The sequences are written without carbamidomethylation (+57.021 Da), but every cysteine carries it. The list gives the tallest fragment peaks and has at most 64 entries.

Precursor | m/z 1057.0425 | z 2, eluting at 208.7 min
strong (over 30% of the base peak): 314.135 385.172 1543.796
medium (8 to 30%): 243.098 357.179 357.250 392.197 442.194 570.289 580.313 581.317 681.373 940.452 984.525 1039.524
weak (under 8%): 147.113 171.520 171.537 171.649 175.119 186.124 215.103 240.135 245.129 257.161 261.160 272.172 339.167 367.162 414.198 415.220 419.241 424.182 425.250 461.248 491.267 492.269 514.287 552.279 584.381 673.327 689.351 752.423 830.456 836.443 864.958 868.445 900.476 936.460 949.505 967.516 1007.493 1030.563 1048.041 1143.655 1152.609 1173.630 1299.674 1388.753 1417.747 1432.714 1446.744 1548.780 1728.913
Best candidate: not identified
Observed mass: 2112.070 Da

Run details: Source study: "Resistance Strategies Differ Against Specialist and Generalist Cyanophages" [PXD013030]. The digest was prepared with trypsin. Recorded with HCD fragmentation (instrument: Q Exactive).